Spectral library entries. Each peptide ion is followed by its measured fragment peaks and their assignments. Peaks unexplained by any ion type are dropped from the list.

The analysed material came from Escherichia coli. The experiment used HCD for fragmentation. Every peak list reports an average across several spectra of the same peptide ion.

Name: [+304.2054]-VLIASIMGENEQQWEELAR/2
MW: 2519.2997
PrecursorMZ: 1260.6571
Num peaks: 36
158.092 19 y1-NH3
159.092 19 W immonium
175.120 152 y1
246.158 51 y2
259.094 17 internal-EE
305.212 181 intact tag
359.243 90 y3
376.286 163 a1
404.281 999 b1
488.288 92 y4
489.372 74 a2
517.367 597 b2
602.457 69 a3
617.330 32 y5
630.452 297 b3
701.488 164 b4
770.510 80 b5-H2O
788.522 112 b5
803.412 44 y6
873.611 19 a6
883.597 74 b6-H2O
901.611 44 b6
931.476 28 y7
1032.649 35 b7
1059.530 63 y8
1188.572 21 y9
1302.616 71 y10
1488.686 141 y12
1619.730 142 y13
1732.812 49 y14
1733.806 60 y14 13C
1819.846 115 y15
1890.889 195 y16
2003.979 99 y17
2004.966 136 y17 13C
2117.060 147 y18
Match confidence: 99%

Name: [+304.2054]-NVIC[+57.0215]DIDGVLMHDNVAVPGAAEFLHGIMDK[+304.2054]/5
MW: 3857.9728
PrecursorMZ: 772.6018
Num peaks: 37
102.056 134 E immonium
104.054 151 M immonium
110.072 999 H immonium
133.044 200 C(cam) immonium
155.083 295 internal-PG
226.120 316 internal-PGA
253.094 107 internal-HD
276.067 208 internal-C[+57.0215]D
297.158 176 internal-PGAA
305.211 183 intact tag
419.256 661 b1
426.200 209 internal-PGAAE
451.319 707 y1
490.331 214 a2
502.783 224 y6++
518.326 827 b2
563.972 399 y13+++
566.344 213 y2
573.270 142 internal-PGAAEF
631.411 470 b3
697.387 324 y3
768.429 105 y11++
796.926 254 y12++
810.479 106 y4
836.444 106 b12++
845.455 831 y13++
867.497 469 y5
893.947 146 b13++
894.450 180 b13++ 13C
894.967 124 b13++ 13C2
906.471 421 b5
950.971 492 b14++
1000.505 348 b15++
1004.557 345 y6
1036.026 472 b16++
1134.579 129 b7
1290.679 124 b9
Match confidence: 99%

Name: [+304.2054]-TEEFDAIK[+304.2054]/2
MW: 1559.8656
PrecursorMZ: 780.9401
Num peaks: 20
102.056 67 E immonium
305.211 390 intact tag
406.259 273 b1
451.318 999 y1
507.308 66 a2
535.305 327 b2
564.405 173 y2
635.441 328 y3
636.351 109 a3
664.348 405 b3
750.467 113 y4
771.932 133 prec-H2O++
811.414 166 b4
897.538 79 y5
908.426 93 b5-H2O
926.445 713 b5
979.469 76 b6-H2O
997.480 540 b6
1110.565 280 b7
1155.621 98 y7
Match confidence: 99%